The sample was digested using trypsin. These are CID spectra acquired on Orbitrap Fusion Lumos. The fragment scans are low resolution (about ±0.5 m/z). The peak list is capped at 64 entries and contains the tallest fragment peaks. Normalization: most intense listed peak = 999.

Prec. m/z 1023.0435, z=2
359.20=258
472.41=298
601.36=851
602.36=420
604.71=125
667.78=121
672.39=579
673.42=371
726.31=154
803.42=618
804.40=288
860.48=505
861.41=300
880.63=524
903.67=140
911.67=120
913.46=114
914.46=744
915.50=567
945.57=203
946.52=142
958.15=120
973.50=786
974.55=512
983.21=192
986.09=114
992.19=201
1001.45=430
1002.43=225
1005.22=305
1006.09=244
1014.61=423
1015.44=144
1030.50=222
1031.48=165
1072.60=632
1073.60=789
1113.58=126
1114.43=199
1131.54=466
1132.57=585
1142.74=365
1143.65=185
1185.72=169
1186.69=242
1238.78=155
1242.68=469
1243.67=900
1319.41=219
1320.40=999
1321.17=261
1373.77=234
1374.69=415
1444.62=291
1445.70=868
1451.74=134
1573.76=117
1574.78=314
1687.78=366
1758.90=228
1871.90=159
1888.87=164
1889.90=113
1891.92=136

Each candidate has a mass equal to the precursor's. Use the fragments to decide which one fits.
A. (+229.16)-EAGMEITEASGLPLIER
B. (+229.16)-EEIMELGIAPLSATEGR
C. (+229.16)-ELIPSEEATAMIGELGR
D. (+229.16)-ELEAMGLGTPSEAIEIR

Answer: D
b and y ions with a match: 3 for A, 7 for B, 3 for C and 17 for D.

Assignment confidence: 99%
Annotated peaks: b1 = 359.20; b2 = 472.41; y5 or b3 = 601.36; b4 = 672.39; b5 = 803.42; b5 13C = 804.40; b6 = 860.48; b6 13C = 861.41; y8 = 914.46; a7 = 945.57; b7 = 973.50; b7 13C = 974.55; b8 = 1030.50; b8 13C = 1031.48; y10 = 1072.60; b9-H2O = 1113.58; b9 = 1131.54; y11 = 1185.72; y12 = 1242.68; y13 = 1373.77; y14 or b12 = 1444.62; y15 = 1573.76